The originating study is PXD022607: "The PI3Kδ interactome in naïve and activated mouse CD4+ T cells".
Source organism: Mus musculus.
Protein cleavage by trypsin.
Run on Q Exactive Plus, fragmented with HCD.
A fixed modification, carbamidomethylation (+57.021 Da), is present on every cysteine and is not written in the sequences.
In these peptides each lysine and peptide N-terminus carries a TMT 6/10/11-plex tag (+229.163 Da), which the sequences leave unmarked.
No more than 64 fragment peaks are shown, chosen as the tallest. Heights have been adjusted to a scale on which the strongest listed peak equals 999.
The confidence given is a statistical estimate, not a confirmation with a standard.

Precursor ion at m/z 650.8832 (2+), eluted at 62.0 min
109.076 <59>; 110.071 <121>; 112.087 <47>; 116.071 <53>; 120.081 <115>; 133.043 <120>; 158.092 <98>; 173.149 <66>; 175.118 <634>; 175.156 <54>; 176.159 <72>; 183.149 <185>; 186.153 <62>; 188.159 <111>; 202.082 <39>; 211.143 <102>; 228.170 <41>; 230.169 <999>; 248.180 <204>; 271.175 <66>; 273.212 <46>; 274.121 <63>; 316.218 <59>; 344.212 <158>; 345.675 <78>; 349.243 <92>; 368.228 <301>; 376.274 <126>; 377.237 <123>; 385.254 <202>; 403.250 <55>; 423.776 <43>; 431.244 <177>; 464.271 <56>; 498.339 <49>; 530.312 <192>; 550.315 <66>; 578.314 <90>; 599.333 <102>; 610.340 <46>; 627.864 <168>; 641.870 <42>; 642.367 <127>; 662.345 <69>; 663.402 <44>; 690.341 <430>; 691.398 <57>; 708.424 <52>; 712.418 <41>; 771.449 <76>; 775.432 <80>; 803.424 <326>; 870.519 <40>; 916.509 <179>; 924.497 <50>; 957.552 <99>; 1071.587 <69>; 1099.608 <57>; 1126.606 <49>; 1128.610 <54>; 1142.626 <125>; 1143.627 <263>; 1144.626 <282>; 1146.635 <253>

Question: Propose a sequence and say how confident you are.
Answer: NSVCIIPLR [0.99]

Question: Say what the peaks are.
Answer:
* 112.09 = immonium R-NH3
* 133.04 = immonium C(cam)
* 158.09 = y1-NH3
* 175.12 = y1
* 230.17 = intact tag
* 271.18 = y2-NH3
* 316.22 = a1
* 344.21 = b1
* 368.23 = y3-NH3
* 385.25 = y3
* 403.25 = a2
* 431.24 = b2
* 498.34 = y4
* 530.31 = b3
* 641.87 = parent-H2O++
* 642.37 = parent-NH3++
* 662.35 = a4
* 690.34 = b4
* 771.45 = y6
* 775.43 = a5
* 803.42 = b5
* 870.52 = y7
* 916.51 = b6
* 957.55 = y8

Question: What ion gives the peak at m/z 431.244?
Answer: mz=431.244; ion=b2; description=the first 2 residues (NS), charge 1+